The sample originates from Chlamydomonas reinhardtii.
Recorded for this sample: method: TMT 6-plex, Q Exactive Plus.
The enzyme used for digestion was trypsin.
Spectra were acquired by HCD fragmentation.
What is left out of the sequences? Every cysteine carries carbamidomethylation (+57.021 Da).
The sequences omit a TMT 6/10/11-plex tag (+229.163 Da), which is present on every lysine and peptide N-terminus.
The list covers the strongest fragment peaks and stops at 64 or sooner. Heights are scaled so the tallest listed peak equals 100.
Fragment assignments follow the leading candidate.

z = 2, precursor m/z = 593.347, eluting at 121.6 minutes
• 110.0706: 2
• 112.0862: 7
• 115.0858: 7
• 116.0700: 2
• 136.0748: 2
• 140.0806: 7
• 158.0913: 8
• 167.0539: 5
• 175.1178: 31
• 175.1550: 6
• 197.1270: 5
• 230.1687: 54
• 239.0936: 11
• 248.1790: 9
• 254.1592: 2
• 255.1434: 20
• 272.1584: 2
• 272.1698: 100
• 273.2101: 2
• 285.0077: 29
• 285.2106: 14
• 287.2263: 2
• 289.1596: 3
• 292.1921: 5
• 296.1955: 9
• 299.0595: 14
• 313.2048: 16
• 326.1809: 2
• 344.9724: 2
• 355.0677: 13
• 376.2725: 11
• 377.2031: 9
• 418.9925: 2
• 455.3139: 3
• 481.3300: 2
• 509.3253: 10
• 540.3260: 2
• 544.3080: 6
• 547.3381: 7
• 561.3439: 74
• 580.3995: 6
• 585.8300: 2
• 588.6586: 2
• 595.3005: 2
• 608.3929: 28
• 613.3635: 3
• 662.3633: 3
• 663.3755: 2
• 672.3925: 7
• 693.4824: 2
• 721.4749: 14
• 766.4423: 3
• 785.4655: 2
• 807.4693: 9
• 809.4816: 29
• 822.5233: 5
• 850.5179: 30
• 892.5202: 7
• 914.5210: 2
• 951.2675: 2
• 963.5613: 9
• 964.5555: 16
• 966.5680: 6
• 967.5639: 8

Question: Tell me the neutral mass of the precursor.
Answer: Result 1184.679 Da; calc: (m/z − 1.00728) × 2.

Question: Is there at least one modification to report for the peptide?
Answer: Yes: oxidation on M1.

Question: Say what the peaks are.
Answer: 112.0862 -> R-NH3 immonium, 158.0913 -> y1-NH3, 175.1178 -> y1, 230.1687 -> tag ion, 254.1592 -> y2-H2O, 255.1434 -> y2-NH3, 272.1698 -> y2, 296.1955 -> int(PVV), 377.2031 -> b1, 509.3253 -> b3-CH4SO, 561.3439 -> p-CH4SO++, 608.3929 -> b4-CH4SO, 613.3635 -> y5, 672.3925 -> b4, 721.4749 -> b5-CH4SO, 809.4816 -> y7, 850.5179 -> b6-CH4SO, 914.5210 -> b6

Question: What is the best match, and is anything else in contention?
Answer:
  M[Oxidation]PVVIEPR (confidence 0.99)

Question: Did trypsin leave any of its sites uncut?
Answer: None present.